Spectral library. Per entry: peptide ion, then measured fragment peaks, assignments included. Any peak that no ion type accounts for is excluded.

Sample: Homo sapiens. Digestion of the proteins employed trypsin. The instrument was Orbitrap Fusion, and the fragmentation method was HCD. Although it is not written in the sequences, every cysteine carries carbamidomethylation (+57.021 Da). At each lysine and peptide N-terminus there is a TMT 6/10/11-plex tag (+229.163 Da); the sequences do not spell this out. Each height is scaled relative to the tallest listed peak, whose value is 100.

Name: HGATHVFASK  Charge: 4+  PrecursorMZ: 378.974
110.071   100 [imm. H]
120.081   79 [imm. F]
184.118   9 [b1^2+]
212.628   3 [b2^2+]
230.170   39 [tag ion]
245.135   4 [b5^3+]
248.147   3 [b3^2+]
289.665   4 [b4-H2O^2+]
339.234   2 [a1]
358.195   13 [b5-H2O^2+]
367.172   2 [int. GATH]
367.200   39 [b5^2+]
367.228   10 [b1]
376.275   45 [y1]
416.734   6 [b6^2+]
424.251   6 [b2]
445.296   3 [y2-H2O]
463.308   54 [y2]
467.292   5 [a3]
495.288   28 [b3]
516.333   7 [y3-H2O]
534.345   46 [y3]
568.341   8 [a4]
578.325   25 [b4-H2O]
596.336   56 [b4]
681.413   16 [y4]
733.392   6 [b5]
780.481   3 [y5]
Assignment confidence: very high

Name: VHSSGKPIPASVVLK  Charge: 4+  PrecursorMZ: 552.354
110.071   4 [imm. H]
141.102   4 [int. PA-CO]
159.113   2 [int. SV-CO]
169.097   5 [int. PA]
185.165   4 [int. VL-CO]
187.108   2 [int. SV]
213.160   2 [int. VL]
230.170   19 [tag ion]
238.119   12 [int. PAS-H2O]
245.184   4 [y2^2+]
256.129   6 [int. PAS]
294.718   2 [y3^2+]
329.238   5 [b1]
352.218   16 [b6^3+]
355.197   2 [int. PASV]
376.276   71 [y1]
384.569   13 [b7^3+]
422.264   34 [b8^3+]
454.616   2 [b9^3+]
466.297   5 [b2]
478.294   9 [b10^3+]
489.360   100 [y2]
507.305   11 [b11^3+]
527.824   33 [b6^2+]
576.353   4 [b7^2+]
588.428   55 [y3]
632.893   81 [b8^2+]
640.355   2 [b4]
681.419   2 [b9^2+]
687.496   9 [y4]
716.938   15 [b10^2+]
751.444   61 [b11-H2O^2+]
760.454   42 [b11^2+]
774.529   8 [y5]
800.983   11 [b12-H2O^2+]
809.988   29 [b12^2+]
845.567   4 [y6]
859.523   5 [b13^2+]
942.617   5 [y7]
Assignment confidence: very high

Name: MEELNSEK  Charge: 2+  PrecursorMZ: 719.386
102.055   4 [imm. E]
230.170   100 [tag ion]
333.216   17 [a1]
361.211   26 [b1]
376.276   48 [y1]
462.258   7 [a2]
490.253   30 [b2]
505.318   13 [y2]
591.299   14 [a3]
592.350   20 [y3]
619.296   42 [b3]
689.367   6 [y4-NH3]
704.380   8 [a4]
706.393   35 [y4]
710.383   23 [prec-H2O^2+]
710.877   43 [prec-NH3^2+]
732.380   24 [b4]
818.431   5 [a5]
819.480   28 [y5]
846.423   25 [b5]
930.514   3 [y6-H2O]
933.455   13 [b6]
948.522   27 [y6]
1034.500   5 [a7]
1044.490   3 [b7-H2O]
1059.551   5 [y7-H2O]
1062.498   21 [b7]
1077.563   30 [y7]
Assignment confidence: very high